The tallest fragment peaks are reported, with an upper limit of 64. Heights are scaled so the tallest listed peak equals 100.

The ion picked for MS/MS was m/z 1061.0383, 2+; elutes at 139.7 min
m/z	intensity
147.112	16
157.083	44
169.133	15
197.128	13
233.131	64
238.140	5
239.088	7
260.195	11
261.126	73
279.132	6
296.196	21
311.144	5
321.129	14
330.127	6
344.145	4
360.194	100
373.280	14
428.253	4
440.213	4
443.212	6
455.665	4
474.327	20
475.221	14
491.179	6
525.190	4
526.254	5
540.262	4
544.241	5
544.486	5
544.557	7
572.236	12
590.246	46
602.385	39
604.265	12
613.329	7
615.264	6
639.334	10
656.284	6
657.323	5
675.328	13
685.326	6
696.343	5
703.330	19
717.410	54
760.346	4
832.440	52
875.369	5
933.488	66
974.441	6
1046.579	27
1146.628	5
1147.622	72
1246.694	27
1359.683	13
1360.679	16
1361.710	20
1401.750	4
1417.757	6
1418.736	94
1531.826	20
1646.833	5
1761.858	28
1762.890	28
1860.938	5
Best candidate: M[+15.9949]LVDDIGDVTITN[+0.9840]DGATILK
Probability: 99%
Other contenders: none in contention
PTMs: oxidation on M1 and deamidation on N13
Molecular formula: C90H153N21O35S
Precursor mass error: +2.9 ppm
Matched intensity: 78%
Cleavages seen: 17 of 19
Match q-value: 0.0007
Protein match: T-complex protein 1 subunit alpha (TCP1, P17987)
Taxon: Homo sapiens
Order taken from the database: M1-L2, G15-A16
Peak annotations:
y1+ 147.112
y2+ 260.195
y3+ 373.280
y4+ 474.327
y6+ 602.385
y7+ 717.410
y8+ 832.440
y9+ 933.488
y10+ 1046.579
y11+ 1147.622
y12+ 1246.694
y13+ 1361.710
y14+ 1418.736
y15+ 1531.826
y16+ 1646.833
y17+ 1761.858
y18+ 1860.938
b2+ 261.126
b3+ 360.194
b4+ 475.221
b5+ 590.246
b6+ 703.330
b7+ 760.346
b8+ 875.369
b9+ 974.441
b2-CH4SO+ 197.128
b3-CH4SO+ 296.196
b5-H2O+ 572.236
b6-CH4SO+ 639.334
b6-H2O+ 685.326
a2+ 233.131
int VDD 330.127
int DDI 344.145
int LVDD 443.212

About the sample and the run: The biological source of the sample is Homo sapiens. Recorded for this sample: strain: HEK293T; material: cells (anti-FLAG immunoprecipitate); time: 48 h after transfection. enzyme=trypsin. Fragment spectra were generated by HCD and measured on Q Exactive.